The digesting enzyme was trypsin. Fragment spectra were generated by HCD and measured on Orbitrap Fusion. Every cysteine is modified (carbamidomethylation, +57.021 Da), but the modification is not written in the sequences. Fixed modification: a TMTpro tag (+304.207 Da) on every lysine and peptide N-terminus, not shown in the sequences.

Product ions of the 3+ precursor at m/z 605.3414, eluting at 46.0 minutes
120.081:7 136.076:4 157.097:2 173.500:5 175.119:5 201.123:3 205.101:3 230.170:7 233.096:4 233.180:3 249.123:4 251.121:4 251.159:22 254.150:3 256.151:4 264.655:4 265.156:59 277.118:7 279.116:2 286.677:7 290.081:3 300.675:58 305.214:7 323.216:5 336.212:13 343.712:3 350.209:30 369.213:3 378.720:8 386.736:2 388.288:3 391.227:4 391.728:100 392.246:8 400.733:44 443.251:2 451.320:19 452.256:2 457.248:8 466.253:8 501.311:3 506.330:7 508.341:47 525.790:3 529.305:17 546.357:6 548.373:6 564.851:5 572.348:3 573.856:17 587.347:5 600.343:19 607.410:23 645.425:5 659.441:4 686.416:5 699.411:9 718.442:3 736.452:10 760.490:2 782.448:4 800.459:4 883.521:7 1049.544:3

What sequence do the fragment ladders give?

From precursor m/z 605.3414 and charge 3+, the neutral mass comes to 1813.002 Da.

From a start of water plus a proton (19.018), the y ions read from the C-terminal end:
y1 451.320: +432.302 = K(+304.21)
y2 508.341: +57.021 = G
y3 607.410: +99.069 = V
y4 736.452: +129.042 = E
y5 883.521: +147.069 = F
Remainder from the last y ion to MH+: 930.49 = a gap, left open

b series, read from the N-terminus, beginning at a proton (1.007):
b1 392.246: +391.239 = S with the terminal +304.21
b2 529.305: +137.059 = H
b3 600.343: +71.038 = A
b4 699.411: +99.068 = V
b5 800.459: +101.048 = T

Between the cleavages of b 800.459 and y 883.521, by the precursor mass: 131.04 = M

The matching sequence is SHAVTMFEVGK, which has a calculated mass of 1813.005 Da.

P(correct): 99%
Peaks accounted for:
- 451.320: y1
- 508.341: y2
- 607.410: y3
- 736.452: y4
- 883.521: y5
- 392.246: b1
- 529.305: b2
- 265.156: b2^2
- 600.343: b3
- 300.675: b3^2
- 699.411: b4
- 350.209: b4^2
- 800.459: b5
- 400.733: b5^2
- 466.253: b6^2
- 718.442: y4-H2O
- 256.151: b2-H2O^2
- 782.448: b5-H2O
- 391.728: b5-H2O^2
- 457.248: b6-H2O^2
- 501.311: a2
- 572.348: a3
- 157.097: internal VG
- 201.123: internal VT
- 205.101: internal TM-CO
- 233.096: internal TM
- 249.123: internal FE-CO
- 251.121: internal MF-CO
- 277.118: internal FE
- 279.116: internal MF
- 120.081: imm(F)
- 305.214: tag ion